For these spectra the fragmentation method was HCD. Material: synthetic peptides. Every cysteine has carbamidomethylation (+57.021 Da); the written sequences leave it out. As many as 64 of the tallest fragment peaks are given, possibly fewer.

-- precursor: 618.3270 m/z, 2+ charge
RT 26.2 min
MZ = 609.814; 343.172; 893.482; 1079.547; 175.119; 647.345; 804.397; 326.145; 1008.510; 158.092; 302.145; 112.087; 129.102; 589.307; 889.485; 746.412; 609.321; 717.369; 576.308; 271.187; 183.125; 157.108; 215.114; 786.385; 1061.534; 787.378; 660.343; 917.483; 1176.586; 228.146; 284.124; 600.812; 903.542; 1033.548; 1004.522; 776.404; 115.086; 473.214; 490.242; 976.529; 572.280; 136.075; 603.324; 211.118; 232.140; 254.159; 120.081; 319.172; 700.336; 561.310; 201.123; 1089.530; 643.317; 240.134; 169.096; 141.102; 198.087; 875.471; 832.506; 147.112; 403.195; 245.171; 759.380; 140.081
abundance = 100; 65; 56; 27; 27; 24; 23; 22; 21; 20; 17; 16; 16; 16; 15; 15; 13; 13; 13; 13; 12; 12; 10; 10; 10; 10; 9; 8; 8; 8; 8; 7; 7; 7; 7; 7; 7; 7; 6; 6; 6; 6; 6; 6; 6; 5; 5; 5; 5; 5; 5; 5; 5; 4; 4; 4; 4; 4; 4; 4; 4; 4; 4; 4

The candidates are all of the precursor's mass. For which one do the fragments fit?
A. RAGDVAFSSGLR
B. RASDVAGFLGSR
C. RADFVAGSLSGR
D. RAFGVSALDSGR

The answer is C, RADFVAGSLSGR.

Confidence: very high
Matched peaks: 112.087 -> imm(R-NH3), 120.081 -> imm(F), 157.108 -> y1-H2O, 158.092 -> y1-NH3, 175.119 -> y1, 201.123 -> int SL, 211.118 -> b2-NH3, 215.114 -> y2-NH3, 228.146 -> b2, 232.140 -> y2, 302.145 -> y3-NH3, 319.172 -> y3, 326.145 -> b3-NH3, 343.172 -> b3, 473.214 -> b4-NH3, 490.242 -> b4, 561.310 -> a5, 572.280 -> b5-NH3, 576.308 -> y6, 589.307 -> b5, 609.321 -> p-H2O 2+, 609.814 -> p-NH3 2+, 643.317 -> b6-NH3, 647.345 -> y7, 660.343 -> b6, 700.336 -> b7-NH3, 717.369 -> b7, 746.412 -> y8, 776.404 -> a8, 786.385 -> b8-H2O, 787.378 -> b8-NH3, 804.397 -> b8, 875.471 -> y9-H2O, 889.485 -> a9, 893.482 -> y9, 917.483 -> b9, 1004.522 -> b10, 1008.510 -> y10, 1061.534 -> b11, 1079.547 -> y11